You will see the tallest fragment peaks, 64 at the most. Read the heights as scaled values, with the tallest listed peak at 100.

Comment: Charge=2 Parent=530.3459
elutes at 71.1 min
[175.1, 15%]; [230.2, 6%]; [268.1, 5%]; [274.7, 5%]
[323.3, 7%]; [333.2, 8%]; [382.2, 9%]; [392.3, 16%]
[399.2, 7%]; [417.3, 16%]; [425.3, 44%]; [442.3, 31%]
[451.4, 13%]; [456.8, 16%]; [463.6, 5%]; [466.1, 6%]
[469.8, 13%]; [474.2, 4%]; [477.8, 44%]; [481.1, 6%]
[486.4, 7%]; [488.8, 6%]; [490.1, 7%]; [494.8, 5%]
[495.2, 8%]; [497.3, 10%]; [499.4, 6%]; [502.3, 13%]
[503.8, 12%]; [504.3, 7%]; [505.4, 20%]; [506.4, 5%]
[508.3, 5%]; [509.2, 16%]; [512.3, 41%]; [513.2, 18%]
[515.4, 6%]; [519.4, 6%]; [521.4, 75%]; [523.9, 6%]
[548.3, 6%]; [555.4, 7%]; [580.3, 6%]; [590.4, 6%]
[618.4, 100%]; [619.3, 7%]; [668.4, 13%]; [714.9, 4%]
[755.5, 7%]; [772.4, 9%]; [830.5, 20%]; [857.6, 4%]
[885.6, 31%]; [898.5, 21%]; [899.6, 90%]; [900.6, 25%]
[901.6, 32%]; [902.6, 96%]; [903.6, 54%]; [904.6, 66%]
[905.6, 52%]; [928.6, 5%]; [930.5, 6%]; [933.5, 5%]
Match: [TMTpro]-SLIPGLR
Assignment confidence: high
PTMs: a TMTpro tag on the N-terminus
Formula: C42[13C]7H87N11[15N]2O12
Precursor error: -0.0 ppm
Explained intensity: 31%
Backbone bonds with an ion: 5 of 6
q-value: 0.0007
Taxon: Streptomyces formicae
Neutral mass: 1058.677 Da
Residues whose order the peaks leave open: P4-G5
Ion assignments: 175.1 (y1) | 392.3 (b1) | 425.3 (y4-NH3) | 442.3 (y4) | 505.4 (b2) | 506.4 (b2 M+1) | 521.4 (prec-H2O++) | 555.4 (y5) | 590.4 (a3) | 618.4 (b3) | 619.3 (b3 M+1) | 668.4 (y6) | 772.4 (b5) | 857.6 (a6) | 885.6 (b6)

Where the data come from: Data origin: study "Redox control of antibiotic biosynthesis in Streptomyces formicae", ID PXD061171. Material from Streptomyces formicae was analysed. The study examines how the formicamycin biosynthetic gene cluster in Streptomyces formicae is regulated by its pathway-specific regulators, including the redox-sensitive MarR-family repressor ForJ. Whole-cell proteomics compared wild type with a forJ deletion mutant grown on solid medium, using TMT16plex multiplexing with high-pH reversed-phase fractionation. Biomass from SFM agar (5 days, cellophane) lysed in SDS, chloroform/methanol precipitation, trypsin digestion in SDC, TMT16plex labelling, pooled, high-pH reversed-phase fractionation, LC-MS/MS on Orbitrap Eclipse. Recorded for this sample: material: whole-cell biomass; medium: SFM agar; time: 5 days growth. Protease for the digest: trypsin. Instrument: Orbitrap Eclipse; fragmentation: CID. Fragments were measured at unit resolution, so match them within 0.5 m/z.